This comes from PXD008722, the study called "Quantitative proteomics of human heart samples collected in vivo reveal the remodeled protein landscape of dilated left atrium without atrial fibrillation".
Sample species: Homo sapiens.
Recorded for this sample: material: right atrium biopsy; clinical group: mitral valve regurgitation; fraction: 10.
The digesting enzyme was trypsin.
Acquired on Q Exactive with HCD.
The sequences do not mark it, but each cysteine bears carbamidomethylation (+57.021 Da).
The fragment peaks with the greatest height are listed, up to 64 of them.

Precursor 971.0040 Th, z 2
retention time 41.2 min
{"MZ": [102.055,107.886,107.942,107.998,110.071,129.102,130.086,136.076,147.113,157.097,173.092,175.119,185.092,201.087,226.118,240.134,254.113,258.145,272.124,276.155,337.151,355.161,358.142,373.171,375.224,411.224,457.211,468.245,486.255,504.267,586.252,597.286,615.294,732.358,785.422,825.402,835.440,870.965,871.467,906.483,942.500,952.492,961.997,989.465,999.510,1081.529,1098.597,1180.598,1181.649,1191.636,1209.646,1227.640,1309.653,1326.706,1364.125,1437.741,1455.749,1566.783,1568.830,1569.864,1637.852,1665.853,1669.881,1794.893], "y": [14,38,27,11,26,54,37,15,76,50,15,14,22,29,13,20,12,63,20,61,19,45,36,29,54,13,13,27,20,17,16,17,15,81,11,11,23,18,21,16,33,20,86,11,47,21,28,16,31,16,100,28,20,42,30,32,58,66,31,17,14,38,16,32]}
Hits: {"EAATLEVERPLPMEVEK": "99%"}
Chemical formula: C84H141N21O29S
Monoisotopic mass: 1939.9925 Da
Error: +0.5 ppm
Matched intensity: 79%
Peak identities: 147.113: y(1) | 276.155: y(2) | 375.224: y(3) | 504.267: y(4) | 732.358: y(6) | 942.500: y(8) | 1098.597: y(9) | 1227.640: y(10) | 1326.706: y(11) | 1455.749: y(12) | 1568.830: y(13) | 1669.881: y(14) | 835.440: y(14)++ | 870.965: y(15)++ | 906.483: y(16)++ | 201.087: b(2) | 272.124: b(3) | 373.171: b(4) | 486.255: b(5) | 615.294: b(6) | 999.510: b(9) | 1209.646: b(11) | 1437.741: b(13) | 1566.783: b(14) | 1665.853: b(15) | 1794.893: b(16) | 129.102: y(1)-H2O | 130.086: y(1)-NH3 | 258.145: y(2)-H2O | 254.113: b(3)-H2O | 355.161: b(4)-H2O | 468.245: b(5)-H2O | 597.286: b(6)-H2O | 825.402: b(8)-H2O | 1191.636: b(11)-H2O | 102.055: a(1) | 173.092: a(2) | 1181.649: a(11) | 1637.852: a(15) | 961.997: precursor-H2O++ | 358.142: int PME | 457.211: int PMEV | 586.252: int PMEVE | 871.467: y(15)++ isotope